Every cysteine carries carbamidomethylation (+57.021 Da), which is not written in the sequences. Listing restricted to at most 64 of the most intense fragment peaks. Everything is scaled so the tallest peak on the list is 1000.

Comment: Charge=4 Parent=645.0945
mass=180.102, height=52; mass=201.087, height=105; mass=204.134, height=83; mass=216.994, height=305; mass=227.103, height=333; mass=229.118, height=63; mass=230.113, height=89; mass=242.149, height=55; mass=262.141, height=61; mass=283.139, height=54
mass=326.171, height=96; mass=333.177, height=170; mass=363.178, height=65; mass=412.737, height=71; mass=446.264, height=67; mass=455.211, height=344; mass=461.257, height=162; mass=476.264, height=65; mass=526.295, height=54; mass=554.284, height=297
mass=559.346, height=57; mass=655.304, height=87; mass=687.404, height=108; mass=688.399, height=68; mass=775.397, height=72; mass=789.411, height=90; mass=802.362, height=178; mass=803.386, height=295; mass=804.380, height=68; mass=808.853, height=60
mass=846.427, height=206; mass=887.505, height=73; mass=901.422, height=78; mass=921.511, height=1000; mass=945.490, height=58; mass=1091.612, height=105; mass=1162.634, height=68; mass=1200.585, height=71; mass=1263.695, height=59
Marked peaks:
m/z 262.141: y2+
m/z 333.177: y3+
m/z 446.264: y4+
m/z 559.346: y5+
m/z 687.404: y7+
m/z 412.737: y8++
m/z 921.511: y9+
m/z 461.257: y9++
m/z 1091.612: y11+
m/z 1263.695: y13+
m/z 201.087: b2+
m/z 802.362: b7+
m/z 901.422: b8+
m/z 655.304: b6-H2O+
m/z 227.103: internal PE
m/z 229.118: internal EV
m/z 230.113: internal AGT
m/z 242.149: internal IAG
m/z 326.171: internal PEV
m/z 363.178: internal PHGA
m/z 455.211: internal PEVE
m/z 476.264: internal PHGAI
m/z 554.284: internal PEVEV
Proposed peptides:
1. EAFPEVEVIAGTATAGIPHGAIIADK | probable, 90%
Modifications: none | Elemental formula: C116H185N29O37 | Error: +0.1 ppm | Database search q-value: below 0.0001

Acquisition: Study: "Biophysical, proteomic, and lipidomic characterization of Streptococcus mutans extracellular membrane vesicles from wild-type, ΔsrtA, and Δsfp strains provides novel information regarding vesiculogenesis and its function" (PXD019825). The origin of the sample is Streptococcus mutans serotype C. Digested with trypsin. Acquisition instrument: Q Exactive HF.